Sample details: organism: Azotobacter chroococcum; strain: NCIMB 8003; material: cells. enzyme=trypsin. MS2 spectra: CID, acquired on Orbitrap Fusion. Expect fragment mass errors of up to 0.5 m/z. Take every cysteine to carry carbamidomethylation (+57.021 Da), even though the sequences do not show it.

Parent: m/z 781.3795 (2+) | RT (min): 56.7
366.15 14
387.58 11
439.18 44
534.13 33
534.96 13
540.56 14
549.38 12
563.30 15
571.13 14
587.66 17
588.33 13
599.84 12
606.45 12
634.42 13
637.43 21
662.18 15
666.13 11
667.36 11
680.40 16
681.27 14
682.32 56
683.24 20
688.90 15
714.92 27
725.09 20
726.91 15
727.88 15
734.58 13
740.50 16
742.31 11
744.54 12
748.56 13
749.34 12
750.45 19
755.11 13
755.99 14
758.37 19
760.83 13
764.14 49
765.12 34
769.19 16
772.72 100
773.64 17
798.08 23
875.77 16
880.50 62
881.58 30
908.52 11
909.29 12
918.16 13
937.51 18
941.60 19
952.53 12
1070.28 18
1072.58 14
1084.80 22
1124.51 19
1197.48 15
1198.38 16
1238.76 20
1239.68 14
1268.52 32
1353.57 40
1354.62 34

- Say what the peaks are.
  549.38 → y5
880.50 → y8 +PFS
1238.76 → y11 +DNE
1353.57 → y12 +D
439.18 → b4
682.32 → b6 +NE
1197.48 → b11
1268.52 → b12 +A
908.52 → b8-18
909.29 → b8-17
772.72 → precursor-18^2
683.24 → b6 M+1
881.58 → y8 M+1
1239.68 → y11 M+1
1354.62 → y12 M+1

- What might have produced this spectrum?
  1. HADDNEPFSALAFK: 99%

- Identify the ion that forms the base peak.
  m/z 772.72 = precursor-18^2; the whole peptide after loss of water.

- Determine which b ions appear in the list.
  b4, b6, b11 and b12.

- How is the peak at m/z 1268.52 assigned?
  m/z 1268.52, ion b12, the first 12 residues (HADDNEPFSALA), charge 1+.

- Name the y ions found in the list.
  y5, y8, y11 and y12.